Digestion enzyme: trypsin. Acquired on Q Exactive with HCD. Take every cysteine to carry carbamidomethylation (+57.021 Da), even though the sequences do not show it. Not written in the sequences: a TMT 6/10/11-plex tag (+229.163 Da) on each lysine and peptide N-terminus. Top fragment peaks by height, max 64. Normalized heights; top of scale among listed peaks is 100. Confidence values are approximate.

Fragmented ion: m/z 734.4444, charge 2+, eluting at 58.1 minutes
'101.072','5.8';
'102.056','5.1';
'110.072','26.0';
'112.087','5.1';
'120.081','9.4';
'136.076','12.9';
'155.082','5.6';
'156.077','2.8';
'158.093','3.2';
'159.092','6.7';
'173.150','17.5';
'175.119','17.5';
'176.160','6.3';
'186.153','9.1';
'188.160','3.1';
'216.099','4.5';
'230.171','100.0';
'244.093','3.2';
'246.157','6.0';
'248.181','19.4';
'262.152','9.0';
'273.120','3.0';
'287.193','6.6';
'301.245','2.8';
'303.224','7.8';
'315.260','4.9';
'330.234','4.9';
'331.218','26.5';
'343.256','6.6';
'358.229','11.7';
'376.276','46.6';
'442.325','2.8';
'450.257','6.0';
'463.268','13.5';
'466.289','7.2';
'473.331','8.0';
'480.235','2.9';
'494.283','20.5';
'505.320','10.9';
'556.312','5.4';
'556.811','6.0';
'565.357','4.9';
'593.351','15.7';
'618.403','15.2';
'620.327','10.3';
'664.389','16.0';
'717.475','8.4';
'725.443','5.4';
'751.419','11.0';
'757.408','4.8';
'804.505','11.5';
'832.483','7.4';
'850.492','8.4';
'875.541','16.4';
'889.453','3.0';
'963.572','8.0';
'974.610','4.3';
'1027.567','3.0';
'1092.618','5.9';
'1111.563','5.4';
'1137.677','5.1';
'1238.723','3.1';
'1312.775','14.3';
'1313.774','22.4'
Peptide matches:
  TYVASVLEK (near certain, 99%)
Modified residues: only the fixed ones
Elemental formula: C62[13C]8H116N12[15N]2O19
Backbone bonds with an ion: 8 of 8
Measured neutral mass: 1466.874 Da
Residues the ladder does not order: none
Assignments:
ion	m/z
imm(E)	102.06
imm(Y)	136.08
intact tag	230.17
a1	303.22
b1	331.22
y1	376.28
a2	466.29
b2	494.28
y2	505.32
a3	565.36
b3	593.35
y3	618.40
b4	664.39
y4	717.48
precursor-H2O++	725.44
b5	751.42
y5	804.51
b6-H2O	832.48
b6	850.49
y6	875.54
b7	963.57
y7	974.61
b8	1092.62
y8	1137.68